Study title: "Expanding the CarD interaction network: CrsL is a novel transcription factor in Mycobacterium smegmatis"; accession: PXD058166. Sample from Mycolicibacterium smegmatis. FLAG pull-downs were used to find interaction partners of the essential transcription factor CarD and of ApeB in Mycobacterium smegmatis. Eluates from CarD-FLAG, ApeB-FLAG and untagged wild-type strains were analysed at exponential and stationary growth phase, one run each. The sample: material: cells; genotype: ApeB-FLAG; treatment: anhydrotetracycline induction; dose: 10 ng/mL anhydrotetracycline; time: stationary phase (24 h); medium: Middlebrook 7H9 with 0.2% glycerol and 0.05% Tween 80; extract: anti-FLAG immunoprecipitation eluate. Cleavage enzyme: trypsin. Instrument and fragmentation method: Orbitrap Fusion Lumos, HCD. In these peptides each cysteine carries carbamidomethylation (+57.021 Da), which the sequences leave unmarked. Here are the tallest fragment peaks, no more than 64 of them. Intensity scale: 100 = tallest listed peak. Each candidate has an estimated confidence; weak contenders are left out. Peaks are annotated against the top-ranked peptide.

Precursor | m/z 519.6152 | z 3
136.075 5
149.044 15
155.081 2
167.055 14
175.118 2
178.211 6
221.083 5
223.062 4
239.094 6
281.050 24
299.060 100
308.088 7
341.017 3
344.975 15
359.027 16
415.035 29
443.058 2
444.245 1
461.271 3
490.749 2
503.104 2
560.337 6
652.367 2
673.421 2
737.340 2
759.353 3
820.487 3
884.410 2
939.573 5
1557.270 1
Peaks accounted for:
y4: 461.271
y5 +V: 560.337
y6 +L: 673.421
y7 +F: 820.487
b6: 737.340
b7 +F: 884.410
y4-NH3: 444.245
imm(Y): 136.075
Peptide matches:
1. TKTNYEFLVQVSK (confidence 90%)
Modified residues: none
Chemical formula: C71H113N17O22
Monoisotopic mass: 1555.8246 Da
Error: -0.5 ppm
Matched intensity: 8%
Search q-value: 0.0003
Taxon: Mycolicibacterium smegmatis
Residues the ladder does not order: T1-E6, Q10-K13